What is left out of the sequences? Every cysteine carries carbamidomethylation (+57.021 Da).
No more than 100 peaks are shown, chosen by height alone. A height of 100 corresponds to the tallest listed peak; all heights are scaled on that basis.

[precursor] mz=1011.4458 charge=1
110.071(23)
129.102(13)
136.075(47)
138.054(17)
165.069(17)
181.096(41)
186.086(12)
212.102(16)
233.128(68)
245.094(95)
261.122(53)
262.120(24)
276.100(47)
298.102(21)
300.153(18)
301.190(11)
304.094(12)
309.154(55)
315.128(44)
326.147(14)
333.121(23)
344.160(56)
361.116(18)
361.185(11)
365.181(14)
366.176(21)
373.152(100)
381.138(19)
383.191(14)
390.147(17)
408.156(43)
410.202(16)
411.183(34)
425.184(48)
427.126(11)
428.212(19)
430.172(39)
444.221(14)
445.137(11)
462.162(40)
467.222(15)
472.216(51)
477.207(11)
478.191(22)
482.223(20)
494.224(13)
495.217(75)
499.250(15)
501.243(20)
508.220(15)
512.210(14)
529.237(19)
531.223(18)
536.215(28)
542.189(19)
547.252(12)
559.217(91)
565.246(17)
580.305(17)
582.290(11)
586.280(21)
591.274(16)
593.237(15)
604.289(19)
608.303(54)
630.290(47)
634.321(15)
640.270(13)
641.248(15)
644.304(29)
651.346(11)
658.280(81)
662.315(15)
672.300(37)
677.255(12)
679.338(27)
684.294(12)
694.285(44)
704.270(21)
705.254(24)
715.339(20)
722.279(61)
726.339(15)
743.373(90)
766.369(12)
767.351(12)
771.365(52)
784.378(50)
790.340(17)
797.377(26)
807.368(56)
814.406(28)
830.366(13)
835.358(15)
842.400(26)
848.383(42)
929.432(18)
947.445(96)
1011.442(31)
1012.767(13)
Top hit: YPM(ox)QGELAS
Confidence: firm, 99%
Modified residues: oxidation on M3; Formula: C43H66N10O16S; Theoretical neutral mass: 1010.4379 Da; Precursor mass error: +0.6 ppm; Cleavages seen: 7 of 8; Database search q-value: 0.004; From protein: CXXC-type zinc finger protein 5 (CXXC5, Q7LFL8); Observed mass: 1010.439 Da
Peaks accounted for: 947.445: parent-CH4SO; 658.280: b6-CH4SO; 233.128: a2; 722.279: b6; 807.368: a7; 344.160: b3-CH4SO; 261.122: b2; 771.365: b7-CH4SO; 472.216: b4-CH4SO; 784.378: y8-CH4SO; 136.075: imm Y; 694.285: a6; 408.156: b3; 848.383: y8; 1011.442: parent; 536.215: b4; 842.400: b8-CH4SO; 705.254: b6-NH3; 704.270: b6-H2O; 586.280: y6-H2O; 604.289: y6; 529.237: b5-CH4SO; 835.358: b7; 508.220: a4; 593.237: b5; 830.366: y8-H2O

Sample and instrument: Sample conditions: organism: Homo sapiens infected with Mycobacterium bovis BCG; strain: THP-1; material: macrophage-like cells (PMA-differentiated); treatment: infection with BCG-GFP; extract: HLA class I-bound peptides (W6/32 immunoprecipitation); fraction: pooled even HPLC fractions. The samples were not digested with a protease. Spectra from Orbitrap Fusion Lumos.